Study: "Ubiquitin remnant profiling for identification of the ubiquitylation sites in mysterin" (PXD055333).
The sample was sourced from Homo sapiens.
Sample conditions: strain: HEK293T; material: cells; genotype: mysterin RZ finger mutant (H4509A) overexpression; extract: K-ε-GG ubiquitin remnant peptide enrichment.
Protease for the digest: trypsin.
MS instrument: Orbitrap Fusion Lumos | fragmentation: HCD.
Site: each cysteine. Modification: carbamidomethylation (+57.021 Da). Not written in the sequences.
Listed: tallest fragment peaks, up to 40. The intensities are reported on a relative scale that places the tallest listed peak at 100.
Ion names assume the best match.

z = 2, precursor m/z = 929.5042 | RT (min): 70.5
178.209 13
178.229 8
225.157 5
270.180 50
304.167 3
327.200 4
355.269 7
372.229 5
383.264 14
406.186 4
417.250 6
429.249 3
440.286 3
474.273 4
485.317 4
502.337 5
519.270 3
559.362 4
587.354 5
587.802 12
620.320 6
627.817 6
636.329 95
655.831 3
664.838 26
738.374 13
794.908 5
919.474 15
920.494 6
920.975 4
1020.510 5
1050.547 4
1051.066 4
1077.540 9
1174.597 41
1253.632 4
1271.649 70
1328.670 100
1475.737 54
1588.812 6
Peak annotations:
406.186 → y3 +CAR
519.270 → y4 +L
620.320 → y5 +T
919.474 → y7 +GK[+114.0429]
1077.540 → y9 +GT
1174.597 → y10 +P
587.802 → y10^2+
1271.649 → y11 +P
636.329 → y11^2+
1328.670 → y12 +G
664.838 → y12^2+
1475.737 → y13 +F
738.374 → y13^2+
1588.812 → y14 +L
794.908 → y14^2+
270.180 → b3 +GVL
383.264 → b4 +L
587.354 → b6 +FG
1253.632 → y11-H2O
627.817 → y11-NH3^2+
655.831 → y12-H2O^2+
355.269 → a4
559.362 → a6
920.494 → parent-H2O^2+
Ranking:
1) GVLLFGPPGTGK[+114.0429]TLCAR - confident, 99%
Elemental formula: C82H136N24O23S
Calculated mass: 1856.9931 Da
Precursor mass error: +0.4 ppm
Explained intensity: 87%
Protein match: 26S proteasome regulatory subunit 7 (PSMC2, P35998)
Position in protein: 211-227
Taxon: Homo sapiens
Order taken from the database: G1-L3, G9-T10, G11-K12, C15-R17